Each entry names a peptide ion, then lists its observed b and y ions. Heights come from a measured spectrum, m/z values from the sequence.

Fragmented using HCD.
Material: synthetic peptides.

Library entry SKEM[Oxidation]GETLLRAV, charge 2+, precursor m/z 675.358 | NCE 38
189.123 4 y2
216.134 56 b2
345.177 33 b3
345.224 16 y3
458.309 20 y4
571.393 21 y5
631.842 6 y11^2
672.440 55 y6
801.483 17 y7
858.504 100 y8
1005.540 28 y9
1134.582 26 y10

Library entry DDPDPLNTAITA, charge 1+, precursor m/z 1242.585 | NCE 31
328.114 25 b3
443.141 28 b4
540.194 47 b5
653.278 41 b6
767.321 49 b7
868.368 48 b8
939.405 100 b9
1052.490 29 b10

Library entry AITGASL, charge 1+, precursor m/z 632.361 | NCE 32
132.102 7 y1
185.128 65 b2
219.134 100 y2
286.176 28 b3
290.171 16 y3
343.198 45 b4
347.193 13 y4
414.235 43 b5
448.240 57 y5
501.267 17 b6

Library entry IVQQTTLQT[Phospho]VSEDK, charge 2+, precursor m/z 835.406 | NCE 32
147.113 18 y1
213.160 45 b2
262.140 38 y2
341.218 38 b3
391.182 11 y3
469.277 8 b4
478.214 100 y4
577.283 33 y5
758.297 15 y6
886.355 10 y7
999.439 16 y8
1100.487 33 y9
1201.535 32 y10

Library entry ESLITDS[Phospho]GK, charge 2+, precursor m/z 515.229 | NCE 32
147.113 58 y1
204.134 14 y2
217.082 23 b2
330.166 14 b3
371.133 5 y3
486.160 6 y4
587.207 100 y5
700.291 40 y6
813.375 16 y7

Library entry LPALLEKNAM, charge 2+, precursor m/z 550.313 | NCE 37
150.058 34 y1
211.144 49 b2
221.095 11 y2
282.181 100 b3
335.138 4 y3
395.265 29 b4
463.233 51 y4
493.771 31 y9^2
592.276 33 y5
637.392 5 b6
705.360 39 y6
818.444 35 y7
889.481 30 y8
986.534 9 y9

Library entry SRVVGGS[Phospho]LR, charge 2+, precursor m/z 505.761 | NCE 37
175.119 100 y1
244.140 39 b2
288.203 52 y2
343.209 12 b3
442.277 45 b4
499.299 17 b5
556.320 21 b6

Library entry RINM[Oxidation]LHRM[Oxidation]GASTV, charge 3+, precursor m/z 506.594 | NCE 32
110.071 10 immonium H
118.086 100 y1
219.134 79 y2
266.139 11 b4^2
270.192 1 b2
306.166 3 y3
384.235 14 b3
391.211 8 b6^2
434.225 58 y5
437.714 4 y8^2
469.261 12 b7^2
531.271 18 b4
571.289 12 b9^2
606.808 56 b10^2
644.355 9 b5
650.324 68 b11^2
700.848 47 b12^2
737.361 7 y7
781.414 1 b6
874.420 6 y8

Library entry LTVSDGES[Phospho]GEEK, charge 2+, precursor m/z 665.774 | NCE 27
147.113 8 y1
215.139 57 b2
276.155 7 y2
401.239 7 b4
462.219 10 y4
509.174 5 y9^2
558.708 22 y10^2
609.232 5 y11^2
629.218 7 y5
815.282 25 y7
930.309 27 y8
1017.341 100 y9
1116.409 64 y10
1217.457 14 y11

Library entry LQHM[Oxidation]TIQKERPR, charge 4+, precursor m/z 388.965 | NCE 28
175.119 4 y1
190.108 2 b3^2
214.640 6 y3^2
242.150 9 b2
272.172 4 y2
279.161 4 y4^2
314.150 2 b5^2
343.209 13 y5^2
379.209 9 b3
392.217 6 y9^3
407.238 80 y6^2
437.903 100 y10^3
460.247 4 b11^3
463.780 31 y7^2
480.589 17 y11^3
514.304 39 y8^2
557.315 4 y4
563.290 4 b9^2
587.822 35 y9^2
627.292 7 b5

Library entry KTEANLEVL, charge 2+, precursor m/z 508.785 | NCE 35
132.102 81 y1
230.150 3 b2
231.170 48 y2
272.640 2 b5^2
329.182 4 b6^2
359.193 6 b3
393.703 2 b7^2
430.230 9 b4
544.273 34 b5
657.357 56 b6
786.399 100 b7
885.468 29 b8